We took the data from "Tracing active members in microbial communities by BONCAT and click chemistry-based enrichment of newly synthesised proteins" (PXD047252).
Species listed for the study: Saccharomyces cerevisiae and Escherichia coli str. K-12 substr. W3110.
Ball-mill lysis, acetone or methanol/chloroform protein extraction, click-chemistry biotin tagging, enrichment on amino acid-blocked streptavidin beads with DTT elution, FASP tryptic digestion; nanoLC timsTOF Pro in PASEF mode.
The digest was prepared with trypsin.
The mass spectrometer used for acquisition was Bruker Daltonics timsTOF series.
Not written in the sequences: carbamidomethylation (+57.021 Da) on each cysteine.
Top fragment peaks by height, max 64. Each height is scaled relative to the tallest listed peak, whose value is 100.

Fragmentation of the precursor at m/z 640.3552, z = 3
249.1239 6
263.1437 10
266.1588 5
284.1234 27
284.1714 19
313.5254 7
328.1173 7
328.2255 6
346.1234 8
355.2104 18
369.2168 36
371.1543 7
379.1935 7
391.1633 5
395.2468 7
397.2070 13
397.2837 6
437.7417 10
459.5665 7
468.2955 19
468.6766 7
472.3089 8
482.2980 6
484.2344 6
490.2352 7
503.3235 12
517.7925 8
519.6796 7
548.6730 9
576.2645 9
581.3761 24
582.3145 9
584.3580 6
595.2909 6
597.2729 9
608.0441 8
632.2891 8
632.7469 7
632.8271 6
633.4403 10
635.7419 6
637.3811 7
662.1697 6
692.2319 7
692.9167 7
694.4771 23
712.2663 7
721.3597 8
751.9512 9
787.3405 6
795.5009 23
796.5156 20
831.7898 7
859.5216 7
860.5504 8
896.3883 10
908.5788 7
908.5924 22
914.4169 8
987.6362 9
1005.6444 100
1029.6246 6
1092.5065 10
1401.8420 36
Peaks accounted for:
266.1588	y2-H2O
284.1234	int PEG
284.1714	y2
328.2255	int LTI
346.1234	int TDE
355.2104	y3
397.2070	int PEGL
468.2955	y4
503.3235	y9++
581.3761	y5
692.9167	y13-NH3++
751.9512	y14++
795.5009	y7
896.3883	b9-H2O
908.5924	y8
914.4169	b9
987.6362	y9-H2O
1005.6444	y9
1401.8420	y13
Likeliest peptide: ATDETPEGLPLTILLAHK
How sure: confident
Also possible: n/a
Formula: C86H143N21O28; Calculated mass: 1918.0411 Da; Mass error: +1.4 ppm; Bond coverage: 9 of 17; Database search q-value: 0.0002; Neutral mass: 1918.044 Da; Residues whose order the peaks leave open: A1-E4, P6-L9, T12-I13, H17-K18